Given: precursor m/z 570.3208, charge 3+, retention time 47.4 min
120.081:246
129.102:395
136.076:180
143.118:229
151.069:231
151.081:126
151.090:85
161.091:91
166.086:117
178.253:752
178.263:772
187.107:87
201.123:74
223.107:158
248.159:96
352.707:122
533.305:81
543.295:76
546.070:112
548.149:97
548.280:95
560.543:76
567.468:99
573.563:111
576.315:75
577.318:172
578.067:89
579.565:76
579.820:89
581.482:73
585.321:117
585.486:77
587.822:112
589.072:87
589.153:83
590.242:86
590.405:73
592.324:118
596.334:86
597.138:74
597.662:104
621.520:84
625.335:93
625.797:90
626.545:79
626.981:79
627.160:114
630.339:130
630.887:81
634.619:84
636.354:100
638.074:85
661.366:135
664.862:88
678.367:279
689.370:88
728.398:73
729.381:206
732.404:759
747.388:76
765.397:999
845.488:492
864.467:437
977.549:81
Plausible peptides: {"AQGKYIAIVSTTVETK": 0.99}
Elemental formula: C76H129N19O25 | Calculated mass: 1707.9407 Da | Intensity explained: 39% | Backbone bonds with an ion: 8 of 15 | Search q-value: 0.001 | From protein: Rab GDP dissociation inhibitor beta (GDI2, P50395) | Protein positions: 345-360 | Order taken from the database: A1-Y5, T12-E14, T15-K16
Assignments:
129.102  y1-H2O
136.076  Y immonium
248.159  y2
548.280  b5
577.318  y5
661.366  b6
678.367  y6
732.404  b7
747.388  y7-H2O
765.397  y7
845.488  b8
864.467  y8
977.549  y9

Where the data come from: Sampled organism(s): Homo sapiens. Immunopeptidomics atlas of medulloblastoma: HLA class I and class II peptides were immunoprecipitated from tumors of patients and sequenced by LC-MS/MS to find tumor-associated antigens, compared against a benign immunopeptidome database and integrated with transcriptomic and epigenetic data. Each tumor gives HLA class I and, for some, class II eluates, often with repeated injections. Conditions of this sample: material: brain tumor tissue; clinical group: medulloblastoma; extract: HLA class II immunoprecipitation (Tü39 and L243). Keep in mind that nobody digested this sample with a protease before measuring it. Mass spectrometer Orbitrap Fusion Lumos, fragmentation HCD.